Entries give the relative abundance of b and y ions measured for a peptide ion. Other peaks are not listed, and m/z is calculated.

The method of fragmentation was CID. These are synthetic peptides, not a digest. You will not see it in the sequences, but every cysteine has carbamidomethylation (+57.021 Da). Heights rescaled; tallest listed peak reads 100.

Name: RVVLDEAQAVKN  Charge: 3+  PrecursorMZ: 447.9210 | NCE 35
131.081 1 "y2 2+"
133.061 15 "y1"
178.126 1 "b3 2+"
216.134 1 "y4 2+"
234.668 2 "b4 2+"
256.177 1 "b2"
261.156 38 "y2"
280.164 26 "y5 2+"
292.182 4 "b5 2+"
315.682 18 "y6 2+"
355.245 13 "b3"
356.703 25 "b6 2+"
360.224 48 "y3"
380.203 3 "y7 2+"
392.222 92 "b7 2+"
431.261 84 "y4"
437.717 6 "y8 2+"
456.251 43 "b8 2+"
468.329 12 "b4"
491.769 100 "b9 2+"
494.259 3 "y9 2+"
541.304 100 "b10 2+"
559.320 43 "y5"
583.356 15 "b5"
593.327 2 "y11 2+"
605.351 94 "b11 2+"
630.357 13 "y6"
712.399 48 "b6"
759.400 1 "y7"
783.436 20 "b7"
874.427 1 "y8"
911.495 3 "b8"
982.532 6 "b9"
1081.600 45 "b10"

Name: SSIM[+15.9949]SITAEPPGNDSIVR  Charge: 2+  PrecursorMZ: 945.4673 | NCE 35
274.187 1 "y2"
288.155 1 "b3"
387.271 1 "y3"
435.191 1 "b4"
474.303 2 "y4"
522.223 1 "b5"
542.275 1 "y10 2+"
589.330 1 "y5"
635.307 3 "b6"
703.373 1 "y6"
728.376 1 "y14 2+"
736.355 3 "b7"
760.395 4 "y7"
801.893 1 "y15 2+"
807.392 4 "b8"
857.448 5 "y8"
858.435 2 "y16 2+"
936.434 16 "b9"
954.500 100 "y9"
1033.487 1 "b10"
1083.543 16 "y10"
1130.540 1 "b11"
1154.580 7 "y11"
1187.561 1 "b12"
1255.628 19 "y12"
1301.604 1 "b13"
1368.712 1 "y13"
1416.631 1 "b14"
1455.744 1 "y14"
1503.663 1 "b15"
1602.779 1 "y15"
1616.747 1 "b16"
1715.816 2 "b17"
1715.863 2 "y16"

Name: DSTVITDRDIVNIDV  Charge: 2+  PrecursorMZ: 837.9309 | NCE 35
304.114 1 "b3"
346.197 5 "y3"
403.182 3 "b4"
460.240 15 "y4"
472.264 1 "y8 2+"
502.238 1 "b9 2+"
516.266 4 "b5"
558.780 2 "b10 2+"
559.309 15 "y5"
580.301 1 "y10 2+"
608.314 5 "b11 2+"
617.314 2 "b6"
665.336 76 "b12 2+"
672.393 9 "y6"
686.378 2 "y12 2+"
721.878 100 "b13 2+"
732.341 1 "b7"
736.901 1 "y13 2+"
779.391 57 "b14 2+"
787.420 1 "y7"
888.442 5 "b8"
943.521 2 "y8"
1003.469 5 "b9"
1058.548 3 "y9"
1116.553 58 "b10"
1159.595 9 "y10"
1215.622 75 "b11"
1272.679 6 "y11"
1329.664 22 "b12"
1371.748 1 "y12"
1442.749 5 "b13"
1557.776 1 "b14"
1559.828 1 "y14"

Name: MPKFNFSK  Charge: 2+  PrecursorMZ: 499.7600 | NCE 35
147.113 1 "y1"
229.101 4 "b2"
234.145 3 "y2"
357.195 5 "b3"
381.213 2 "y3"
383.191 1 "b6 2+"
385.713 100 "y6 2+"
426.707 1 "b7 2+"
434.240 46 "y7 2+"
495.256 1 "y4"
504.264 1 "b4"
618.307 1 "b5"
642.325 27 "y5"
765.375 5 "b6"
770.420 22 "y6"
852.407 7 "b7"
867.472 28 "y7"

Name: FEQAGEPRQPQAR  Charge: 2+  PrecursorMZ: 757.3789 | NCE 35
246.156 2 "y2"
277.118 8 "b2"
374.215 1 "y3"
378.217 2 "y6 2+"
405.177 9 "b3"
426.744 92 "y7 2+"
458.220 1 "b8 2+"
471.267 28 "y4"
476.214 3 "b4"
491.265 2 "y8 2+"
519.776 4 "y9 2+"
522.249 1 "b9 2+"
533.235 2 "b5"
555.294 8 "y10 2+"
599.326 20 "y5"
619.323 100 "y11 2+"
662.278 10 "b6"
670.323 1 "b12 2+"
683.845 6 "y12 2+"
852.480 34 "y7"
915.432 13 "b8"
981.522 1 "y8"
1038.544 1 "y9"
1043.490 13 "b9"
1109.581 1 "y10"
1140.543 1 "b10"
1237.640 1 "y11"
1268.602 3 "b11"
1339.639 15 "b12"

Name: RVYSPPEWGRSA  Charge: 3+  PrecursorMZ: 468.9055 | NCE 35
177.087 1 "y2"
210.124 1 "b3 2+"
256.177 1 "b2"
288.648 98 "y5 2+"
302.166 33 "b5 2+"
333.188 5 "y3"
350.692 58 "b6 2+"
353.169 2 "y6 2+"
390.210 69 "y4"
401.696 13 "y7 2+"
415.214 97 "b7 2+"
419.240 23 "b3"
450.222 100 "y8 2+"
493.738 6 "y9 2+"
506.272 64 "b4"
508.253 93 "b8 2+"
536.764 4 "b9 2+"
575.270 7 "y10 2+"
576.289 92 "y5"
603.325 10 "b5"
614.815 8 "b10 2+"
658.331 18 "b11 2+"
700.378 1 "b6"
705.331 25 "y6"
802.384 21 "y7"
829.420 40 "b7"

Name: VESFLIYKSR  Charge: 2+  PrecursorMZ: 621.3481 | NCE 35
175.119 1 "y1"
229.118 10 "b2"
262.151 9 "y2"
316.150 5 "b3"
333.700 1 "y5 2+"
390.242 18 "y6 2+"
390.246 18 "y3"
463.219 1 "b4"
463.777 10 "y7 2+"
507.293 100 "y8 2+"
553.309 58 "y4"
571.814 27 "y9 2+"
576.303 9 "b5"
666.393 54 "y5"
689.387 5 "b6"
779.477 32 "y6"
852.450 2 "b7"
926.546 12 "y7"
980.545 1 "b8"
1013.578 37 "y8"
1067.577 2 "b9"
1142.620 2 "y9"

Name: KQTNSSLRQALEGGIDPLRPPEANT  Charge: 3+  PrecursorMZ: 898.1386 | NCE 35
257.161 1 "b2"
280.145 1 "b5 2+"
305.146 1 "y3"
358.208 1 "b3"
380.203 1 "b7 2+"
434.188 1 "y4"
449.243 1 "y8 2+"
458.254 2 "b8 2+"
472.251 1 "b4"
497.769 2 "y9 2+"
522.283 1 "b9 2+"
531.241 1 "y5"
555.283 1 "y10 2+"
557.802 7 "b10 2+"
559.283 1 "b5"
614.344 4 "b11 2+"
628.294 22 "y6"
640.336 1 "y12 2+"
646.315 1 "b6"
678.865 12 "b12 2+"
707.376 2 "b13 2+"
733.368 2 "y14 2+"
735.887 7 "b14 2+"
759.400 3 "b7"
784.395 9 "y7"
789.910 3 "y15 2+"
792.429 14 "b15 2+"
825.428 5 "y16 2+"
849.942 100 "b16 2+"
889.458 4 "y17 2+"
898.469 1 "b17 2+"
915.501 2 "b8"
955.010 4 "b18 2+"
967.508 4 "y18 2+"
994.532 72 "y9"
1024.050 4 "y19 2+"
1033.061 44 "b19 2+"
1043.559 3 "b9"
1067.566 5 "y20 2+"
1081.587 1 "b20 2+"
1109.559 18 "y10"
1114.596 2 "b10"
1168.104 4 "y22 2+"
1194.635 5 "b22 2+"
1222.643 4 "y11"
1227.680 3 "b11"
1230.154 6 "b23 2+"
1279.664 4 "y12"
1282.657 20 "y24 2+"
1287.175 2 "b24 2+"
1336.686 8 "y13"
1356.723 1 "b12"
1413.745 1 "b13"
1465.728 2 "y14"
1470.766 1 "b14"
1578.812 1 "y15"
1583.850 1 "b15"
1649.849 1 "y16"
1698.877 3 "b16"
1777.908 1 "y17"
1795.930 1 "b17"

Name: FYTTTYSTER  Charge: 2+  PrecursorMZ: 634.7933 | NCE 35
304.162 2 "y2"
311.139 26 "b2"
328.156 1 "y5 2+"
378.680 1 "y6 2+"
405.209 9 "y3"
412.187 17 "b3"
479.727 5 "y8 2+"
492.241 29 "y4"
513.234 3 "b4"
561.259 4 "y9 2+"
614.282 10 "b5"
655.305 40 "y5"
756.352 24 "y6"
777.345 7 "b6"
857.400 30 "y7"
864.377 2 "b7"
958.448 100 "y8"
965.425 1 "b8"
1094.468 2 "b9"
1121.511 2 "y9"

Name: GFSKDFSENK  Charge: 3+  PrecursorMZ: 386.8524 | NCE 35
131.081 1 "y2 2+"
147.113 1 "y1"
195.603 1 "y3 2+"
205.097 13 "b2"
210.616 1 "b4 2+"
239.119 2 "y4 2+"
261.156 2 "y2"
268.129 1 "b5 2+"
292.129 1 "b3"
312.653 1 "y5 2+"
341.663 2 "b6 2+"
370.167 1 "y6 2+"
390.198 2 "y3"
420.224 1 "b4"
434.214 2 "y7 2+"
477.730 100 "y8 2+"
506.722 1 "b9 2+"
535.251 1 "b5"
551.264 1 "y9 2+"
624.299 1 "y5"
682.320 1 "b6"
739.326 1 "y6"
769.352 1 "b7"